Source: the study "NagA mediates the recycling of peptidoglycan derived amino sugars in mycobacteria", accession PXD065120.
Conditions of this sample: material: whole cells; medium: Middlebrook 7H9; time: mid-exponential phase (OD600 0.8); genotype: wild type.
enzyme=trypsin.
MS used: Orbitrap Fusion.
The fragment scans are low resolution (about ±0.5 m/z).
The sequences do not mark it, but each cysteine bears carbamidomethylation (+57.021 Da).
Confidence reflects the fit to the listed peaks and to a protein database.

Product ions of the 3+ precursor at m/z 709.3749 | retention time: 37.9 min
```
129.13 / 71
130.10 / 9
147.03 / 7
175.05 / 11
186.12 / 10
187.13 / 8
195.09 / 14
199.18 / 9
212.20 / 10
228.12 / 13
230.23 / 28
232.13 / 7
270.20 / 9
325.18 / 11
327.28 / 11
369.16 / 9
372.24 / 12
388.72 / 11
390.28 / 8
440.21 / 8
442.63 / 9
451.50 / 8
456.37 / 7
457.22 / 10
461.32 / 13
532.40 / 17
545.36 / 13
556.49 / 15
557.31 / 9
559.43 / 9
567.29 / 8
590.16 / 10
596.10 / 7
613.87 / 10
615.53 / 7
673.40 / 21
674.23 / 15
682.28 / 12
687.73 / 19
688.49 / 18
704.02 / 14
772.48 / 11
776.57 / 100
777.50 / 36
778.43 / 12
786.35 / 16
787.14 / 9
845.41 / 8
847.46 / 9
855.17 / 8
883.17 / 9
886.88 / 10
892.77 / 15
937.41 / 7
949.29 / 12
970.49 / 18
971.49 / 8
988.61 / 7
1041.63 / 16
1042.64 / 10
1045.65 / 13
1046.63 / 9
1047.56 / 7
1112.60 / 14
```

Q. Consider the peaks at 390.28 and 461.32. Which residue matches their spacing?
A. Delta = 71.04; match: alanine (A) (residue mass 71.04).

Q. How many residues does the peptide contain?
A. Its length is 22 residues.

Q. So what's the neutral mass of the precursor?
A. 2125.103 Da. Working: subtract the proton mass 1.00728 from the m/z, then multiply by 3.

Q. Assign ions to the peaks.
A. 175.05 (y1), 212.20 (b2-H2O), 230.23 (b2), 232.13 (y2), 372.24 (y4-H2O), 390.28 (y4), 451.50 (b9^2), 457.22 (b4 or y9^2), 461.32 (y5), 532.40 (y6), 556.49 (b5), 776.57 (y8), 777.50 (y8 isotope), 892.77 (y19^2), 949.29 (y20^2), 970.49 (y10), 971.49 (y10 isotope), 1041.63 (y11), 1042.64 (y11 isotope), 1112.60 (y12)

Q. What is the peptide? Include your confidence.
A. TKLNVNGSSLAAGHPFAATGGR
How sure: near certain